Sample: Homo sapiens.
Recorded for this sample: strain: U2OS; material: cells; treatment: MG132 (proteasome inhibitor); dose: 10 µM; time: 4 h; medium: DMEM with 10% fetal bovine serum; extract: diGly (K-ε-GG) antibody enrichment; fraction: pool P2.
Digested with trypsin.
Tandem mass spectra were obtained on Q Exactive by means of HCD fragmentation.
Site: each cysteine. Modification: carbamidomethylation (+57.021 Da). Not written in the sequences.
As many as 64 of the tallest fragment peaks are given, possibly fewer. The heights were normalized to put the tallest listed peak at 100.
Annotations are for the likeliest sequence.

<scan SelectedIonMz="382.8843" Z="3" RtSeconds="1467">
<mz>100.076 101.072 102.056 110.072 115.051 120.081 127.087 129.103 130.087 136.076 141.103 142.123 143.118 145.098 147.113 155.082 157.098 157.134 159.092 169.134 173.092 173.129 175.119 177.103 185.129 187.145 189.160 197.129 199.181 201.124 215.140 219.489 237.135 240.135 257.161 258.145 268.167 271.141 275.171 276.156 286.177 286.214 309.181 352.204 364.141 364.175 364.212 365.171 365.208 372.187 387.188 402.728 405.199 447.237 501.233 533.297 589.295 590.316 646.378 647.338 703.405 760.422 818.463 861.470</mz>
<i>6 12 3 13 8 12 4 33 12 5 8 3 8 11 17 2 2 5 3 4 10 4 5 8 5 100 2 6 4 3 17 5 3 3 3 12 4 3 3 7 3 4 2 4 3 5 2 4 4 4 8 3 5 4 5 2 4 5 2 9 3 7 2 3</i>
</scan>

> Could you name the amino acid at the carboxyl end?
Lysine, K.

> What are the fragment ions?
147.11 -> y1 | 276.16 -> y2 | 405.20 -> y3 | 647.34 -> y4 | 760.42 -> y5 | 861.47 -> y6 | 215.14 -> b2 | 286.18 -> b3 | 129.10 -> y1-H2O | 130.09 -> y1-NH3 | 258.15 -> y2-H2O | 387.19 -> y3-H2O | 197.13 -> b2-H2O | 268.17 -> b3-H2O | 187.15 -> a2 | 145.10 -> AT-CO internal | 155.08 -> AT-H2O internal | 157.13 -> LA-CO internal | 173.09 -> AT internal | 185.13 -> LA internal | 372.19 -> K[GG]E internal | 501.23 -> K[GG]EE internal | 102.06 -> E immonium

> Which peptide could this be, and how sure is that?
TLATLK[GG]EEK, 99%

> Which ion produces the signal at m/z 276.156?
The peak at m/z 276.156 belongs to y2, i.e. the last 2 residues (EK), charge 1+.